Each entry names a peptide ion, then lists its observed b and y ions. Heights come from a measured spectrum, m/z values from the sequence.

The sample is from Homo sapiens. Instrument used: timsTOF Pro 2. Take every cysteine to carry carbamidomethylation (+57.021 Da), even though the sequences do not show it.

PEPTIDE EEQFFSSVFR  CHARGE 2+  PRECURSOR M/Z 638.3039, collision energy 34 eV
387.151  534 "b3"
508.288  388 "y4"
595.320  921 "y5"
742.388  999 "y6"
889.457  407 "y7"
1017.515  388 "y8"

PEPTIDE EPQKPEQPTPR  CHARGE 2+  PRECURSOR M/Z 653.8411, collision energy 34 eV
355.161  963 "b3"
580.309  522 "b5"
598.331  531 "y5"
727.373  387 "y6"
824.426  774 "y7"
837.410  891 "b7"
952.521  999 "y8"

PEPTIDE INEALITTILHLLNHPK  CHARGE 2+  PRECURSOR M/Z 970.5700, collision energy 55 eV
357.177  999 "b3"
381.224  312 "y3"
428.214  389 "b4"
495.267  298 "y4"
541.298  274 "b5"
608.352  503 "y5"
654.382  305 "b6"
721.436  288 "y6"
755.430  468 "b7"
856.477  291 "b8"
858.494  395 "y7"
971.578  295 "y8"
1084.663  267 "y9"
1185.710  298 "y10"
1286.758  406 "y11"
1399.842  163 "y12"
1512.926  274 "y13"

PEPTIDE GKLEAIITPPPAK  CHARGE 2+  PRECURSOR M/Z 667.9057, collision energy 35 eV
315.203  599 "y3"
412.255  587 "y4"
428.250  774 "b4"
499.287  458 "b5"
509.308  999 "y5"
610.356  633 "y6"
612.372  225 "b6"
723.440  504 "y7"
725.456  350 "b7"
826.503  383 "b8"
836.524  420 "y8"
907.561  450 "y9"
923.556  566 "b9"
1036.604  291 "y10"
1149.688  233 "y11"
1188.699  237 "b12"

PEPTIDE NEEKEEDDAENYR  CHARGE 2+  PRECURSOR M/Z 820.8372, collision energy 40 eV
244.093  442 "b2"
373.135  626 "b3"
452.225  494 "y3"
501.230  747 "b4"
581.268  552 "y4"
630.273  720 "b5"
652.305  110 "y5"
759.316  226 "b6"
767.332  652 "y6"
874.342  552 "b7"
882.359  962 "y7"
1011.401  999 "y8"
1140.444  342 "y9"
1268.539  152 "y10"

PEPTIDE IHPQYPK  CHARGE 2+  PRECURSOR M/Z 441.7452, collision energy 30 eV
244.166  535 "y2"
251.150  352 "b2"
407.229  455 "y3"
476.262  424 "b4"
535.287  285 "y4"
632.340  999 "y5"
639.325  468 "b5"
769.399  277 "y6"

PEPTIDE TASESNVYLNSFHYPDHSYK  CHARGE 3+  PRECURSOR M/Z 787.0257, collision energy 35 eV
389.167  621 "b4"
397.208  999 "y3"
534.267  367 "y4"
590.242  459 "b6"
689.310  864 "b7"
697.810  227 "y11++"
746.347  275 "y6"
754.352  464 "y12++"
807.365  702 "b14++"
835.884  572 "y13++"
885.418  697 "y14++"
909.410  238 "y7"
942.439  443 "y15++"
985.955  664 "y16++"
1046.469  459 "y8"
1050.477  675 "y17++"
1093.993  923 "y18++"
1129.511  956 "y19++"
1193.537  437 "y9"
1280.569  551 "y10"
1394.612  330 "y11"
1670.760  578 "y13"

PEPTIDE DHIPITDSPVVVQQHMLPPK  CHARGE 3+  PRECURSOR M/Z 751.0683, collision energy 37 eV
253.093  262 "b2"
341.218  719 "y3"
366.177  999 "b3"
585.343  269 "y5"
588.832  396 "y10++"
686.892  515 "y12++"
701.372  382 "b13++"
722.402  566 "y6"
792.389  327 "b7"
850.460  259 "y7"
879.421  119 "b8"
943.514  409 "y17++"
955.993  228 "b17++"
978.519  222 "y8"
1075.542  419 "b10"
1077.587  218 "y9"
1174.610  177 "b11"

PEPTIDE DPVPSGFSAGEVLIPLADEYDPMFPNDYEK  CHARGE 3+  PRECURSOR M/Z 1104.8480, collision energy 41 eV
276.155  999 "y2"
765.341  471 "y6"
858.399  727 "b9"
912.410  639 "y7"
972.422  320 "y16++"
1044.463  647 "b11"
1140.503  456 "y9"
1143.532  352 "b12"
1369.700  400 "b14"

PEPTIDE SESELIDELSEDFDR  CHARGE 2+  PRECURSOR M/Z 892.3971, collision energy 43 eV
217.082  191 "b2"
290.146  233 "y2"
304.114  150 "b3"
433.157  487 "b4"
437.214  317 "y3"
546.241  999 "b5"
552.241  249 "y4"
659.325  459 "b6"
681.284  266 "y5"
768.316  987 "y6"
774.352  148 "b7"
881.400  537 "y7"
903.394  156 "b8"
1010.443  406 "y8"
1016.478  110 "b9"
1103.510  88 "b10"
1125.469  928 "y9"
1238.554  472 "y10"
1351.638  85 "y11"
1480.680  56 "y12"
1567.712  47 "y13"